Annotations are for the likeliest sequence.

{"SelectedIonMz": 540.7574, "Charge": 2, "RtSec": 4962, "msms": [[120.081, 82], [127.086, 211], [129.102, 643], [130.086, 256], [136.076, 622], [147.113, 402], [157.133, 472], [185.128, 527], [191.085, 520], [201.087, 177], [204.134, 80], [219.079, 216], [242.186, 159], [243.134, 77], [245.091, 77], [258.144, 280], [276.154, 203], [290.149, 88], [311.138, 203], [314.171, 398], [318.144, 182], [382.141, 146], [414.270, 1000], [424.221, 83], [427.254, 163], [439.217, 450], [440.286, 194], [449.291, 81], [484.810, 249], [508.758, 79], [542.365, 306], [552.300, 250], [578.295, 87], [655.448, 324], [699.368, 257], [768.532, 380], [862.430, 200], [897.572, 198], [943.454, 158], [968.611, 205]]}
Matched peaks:
| m/z | ion |
|---|---|
| 147.113 | y(1) |
| 276.154 | y(2) |
| 439.217 | y(3) |
| 552.300 | y(4) |
| 699.368 | y(5) |
| 862.430 | y(6) |
| 219.079 | b(2) |
| 382.141 | b(3) |
| 129.102 | y(1)-H2O |
| 130.086 | y(1)-NH3 |
| 258.144 | y(2)-H2O |
| 318.144 | b(3)-CH4SO |
| 578.295 | b(5)-CH4SO |
| 191.085 | a(2) |
| 508.758 | prec-CH4SO^2+ |
| 424.221 | int YFI |
| 120.081 | imm(F) |
| 136.076 | imm(Y) |
Best candidate: M(ox)AYFIYEK
Match probability: 99%
Modified residues: oxidation on M1; Chemical formula: C52H73N9O14S; Monoisotopic mass: 1079.4998 Da; Intensity explained: 46%; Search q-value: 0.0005; Protein match: Malate dehydrogenase (mdh, B9L5I9); Observed mass: 1079.500 Da

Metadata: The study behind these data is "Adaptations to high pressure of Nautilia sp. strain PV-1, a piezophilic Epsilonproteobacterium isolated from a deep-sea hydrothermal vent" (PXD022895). Organism: Nautilia sp. PV-1. Conditions of this sample: strain: PV-1; material: cells; genome: NZ_CP026530. Enzymatic digestion was performed using trypsin. Instrument | Q Exactive HF.